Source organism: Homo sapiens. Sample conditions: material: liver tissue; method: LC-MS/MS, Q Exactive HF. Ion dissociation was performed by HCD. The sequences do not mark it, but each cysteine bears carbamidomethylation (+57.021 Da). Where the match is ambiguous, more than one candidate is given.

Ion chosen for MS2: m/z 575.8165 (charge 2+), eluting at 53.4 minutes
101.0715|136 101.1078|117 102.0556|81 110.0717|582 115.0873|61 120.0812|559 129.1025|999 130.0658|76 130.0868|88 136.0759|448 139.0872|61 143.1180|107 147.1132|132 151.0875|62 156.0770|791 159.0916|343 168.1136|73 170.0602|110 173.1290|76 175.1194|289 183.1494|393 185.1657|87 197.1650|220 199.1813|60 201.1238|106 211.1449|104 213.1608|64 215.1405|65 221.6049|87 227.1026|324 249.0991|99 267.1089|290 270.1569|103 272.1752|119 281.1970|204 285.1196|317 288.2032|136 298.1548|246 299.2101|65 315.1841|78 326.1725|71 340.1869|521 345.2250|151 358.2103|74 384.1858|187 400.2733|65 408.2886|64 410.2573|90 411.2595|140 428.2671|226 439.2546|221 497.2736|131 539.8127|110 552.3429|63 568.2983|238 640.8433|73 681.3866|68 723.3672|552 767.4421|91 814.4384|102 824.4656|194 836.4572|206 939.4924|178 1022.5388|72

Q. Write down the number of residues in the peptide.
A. Number of residues: 9.

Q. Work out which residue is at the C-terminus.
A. H, histidine.

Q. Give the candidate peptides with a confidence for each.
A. KWLPELVEH 99%

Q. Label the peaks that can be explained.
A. a1 (101.1078) | imm. E (102.0556) | imm. H (110.0717) | y1 (156.0770) | imm. W (159.0916) | y2-H2O (267.1089) | y2 (285.1196) | b2-NH3 (298.1548) | b2 (315.1841) | int. LPE (340.1869) | y3 (384.1858) | a3 (400.2733) | b3-H2O (410.2573) | b3 (428.2671) | int. PELV (439.2546) | y4 (497.2736) | int. PELVE (568.2983) | y6 (723.3672) | b6 (767.4421) | y7 (836.4572) | y8 (1022.5388)

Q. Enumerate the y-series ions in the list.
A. y1, y2, y3, y4, y6, y7 and y8.

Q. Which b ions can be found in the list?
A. b2, b3 and b6.

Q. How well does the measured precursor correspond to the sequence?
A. The m/z calculates to 575.8164, so the error is +0.2 ppm.